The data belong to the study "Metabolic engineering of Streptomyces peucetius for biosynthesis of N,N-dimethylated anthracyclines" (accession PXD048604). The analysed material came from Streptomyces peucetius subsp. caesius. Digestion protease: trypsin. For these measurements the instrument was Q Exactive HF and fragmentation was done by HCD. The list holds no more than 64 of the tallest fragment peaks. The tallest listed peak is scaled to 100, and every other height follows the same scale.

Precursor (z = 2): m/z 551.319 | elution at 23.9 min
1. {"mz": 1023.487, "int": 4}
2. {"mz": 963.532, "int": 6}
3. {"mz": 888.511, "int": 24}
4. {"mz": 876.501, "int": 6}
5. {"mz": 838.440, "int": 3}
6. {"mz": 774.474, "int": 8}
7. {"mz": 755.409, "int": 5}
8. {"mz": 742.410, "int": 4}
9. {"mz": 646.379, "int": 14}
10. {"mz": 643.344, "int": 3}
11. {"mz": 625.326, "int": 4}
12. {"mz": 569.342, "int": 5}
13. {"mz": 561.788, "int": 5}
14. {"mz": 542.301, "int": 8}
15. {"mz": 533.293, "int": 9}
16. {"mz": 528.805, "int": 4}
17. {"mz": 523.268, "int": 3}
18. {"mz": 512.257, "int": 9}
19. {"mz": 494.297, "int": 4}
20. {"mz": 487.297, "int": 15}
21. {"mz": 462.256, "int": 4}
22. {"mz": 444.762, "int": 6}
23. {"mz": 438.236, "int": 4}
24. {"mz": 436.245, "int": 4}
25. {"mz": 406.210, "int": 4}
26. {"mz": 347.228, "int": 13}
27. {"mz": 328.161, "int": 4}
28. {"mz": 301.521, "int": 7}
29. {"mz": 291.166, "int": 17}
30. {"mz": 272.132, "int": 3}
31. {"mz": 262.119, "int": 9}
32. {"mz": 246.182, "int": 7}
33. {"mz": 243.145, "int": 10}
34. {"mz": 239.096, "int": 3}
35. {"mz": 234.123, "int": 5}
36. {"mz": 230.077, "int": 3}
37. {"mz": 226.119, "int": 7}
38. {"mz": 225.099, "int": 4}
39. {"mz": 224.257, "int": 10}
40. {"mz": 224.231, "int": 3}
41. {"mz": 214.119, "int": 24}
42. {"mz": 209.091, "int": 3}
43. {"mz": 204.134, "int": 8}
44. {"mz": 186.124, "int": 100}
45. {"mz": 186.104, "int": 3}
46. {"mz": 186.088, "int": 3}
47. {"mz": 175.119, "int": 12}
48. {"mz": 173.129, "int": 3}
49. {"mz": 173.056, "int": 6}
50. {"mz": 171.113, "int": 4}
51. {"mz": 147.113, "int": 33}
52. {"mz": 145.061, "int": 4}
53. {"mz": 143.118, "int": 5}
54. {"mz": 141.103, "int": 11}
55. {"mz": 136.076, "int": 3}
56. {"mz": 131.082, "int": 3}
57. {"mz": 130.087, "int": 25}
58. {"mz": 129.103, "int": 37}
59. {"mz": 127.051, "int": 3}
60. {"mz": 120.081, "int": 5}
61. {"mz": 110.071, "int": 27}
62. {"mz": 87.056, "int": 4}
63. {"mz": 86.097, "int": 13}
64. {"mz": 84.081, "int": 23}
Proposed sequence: (+57.02)-GVNKLADTVK
Match probability: 0.90
Other possibilities: none in contention
Modifications: carbamidomethylation on the N-terminus | Monoisotopic mass: 1100.6190 Da | From protein: Chaperonin GroEL (groL, A0ABY6IDB0) | Residues: 18-27 | Species: Streptomyces peucetius
Identified fragments: 84.081 is immonium K-17 | 86.097 is immonium L/I | 87.056 is a1 | 129.103 is y1-18 | 130.087 is y1-17 | 147.113 is y1 | 186.124 is a2 | 214.119 is b2 | 243.145 is int(NK) | 246.182 is y2 | 328.161 is b3 | 347.228 is y3 | 436.245 is y8-17^2 | 444.762 is y8^2 | 462.256 is y4 | 494.297 is y9^2 | 533.293 is y5 | 569.342 is b5 | 646.379 is y6 | 755.409 is b7 | 774.474 is y7 | 838.440 is b8-18 | 888.511 is y8